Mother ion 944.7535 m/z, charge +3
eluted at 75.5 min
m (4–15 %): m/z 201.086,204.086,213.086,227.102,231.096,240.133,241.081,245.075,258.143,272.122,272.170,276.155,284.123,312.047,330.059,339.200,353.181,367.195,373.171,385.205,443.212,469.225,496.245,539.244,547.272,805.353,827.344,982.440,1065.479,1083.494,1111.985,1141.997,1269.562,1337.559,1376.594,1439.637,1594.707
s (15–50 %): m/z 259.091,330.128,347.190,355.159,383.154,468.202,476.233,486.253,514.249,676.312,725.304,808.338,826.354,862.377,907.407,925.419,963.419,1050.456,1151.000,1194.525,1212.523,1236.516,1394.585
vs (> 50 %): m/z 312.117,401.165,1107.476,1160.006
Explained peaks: {"y2": 276.155, "y3": 347.190, "y4": 476.233, "y5": 547.272, "y6": 676.312, "y7": 805.353, "y8": 862.377, "y9": 963.419, "y10": 1050.456, "y11": 1107.476, "y12": 1236.516, "y13": 1337.559, "y14": 1394.585, "y16": 1594.707, "y24²⁺": 1160.006, "b2": 259.091, "b3": 330.128, "b4": 401.165, "b5": 514.249, "y2-H2O": 258.143, "y24-H2O²⁺": 1151.000, "b2-H2O": 241.081, "b3-H2O": 312.117, "b4-H2O": 383.154, "a2": 231.096, "a4": 373.171, "a5": 486.253, "internal-EA": 201.086, "internal-EAA": 272.122, "internal-PPGT": 353.181, "internal-EAAI": 385.205, "internal-PPGTDA": 539.244}
Match: EEAAIPPGTDAGETVGTEGSTGEEAEAEK
Confidence: near certain, 99%
Other candidates: none
PTMs: none | Elemental formula: C115H182N30O53 | Neutral mass: 2831.239 Da

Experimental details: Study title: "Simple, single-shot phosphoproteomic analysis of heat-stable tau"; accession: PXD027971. Organisms in this study: Macaca mulatta and Rattus norvegicus. Cleavage enzyme: trypsin. Which instrument? Q Exactive.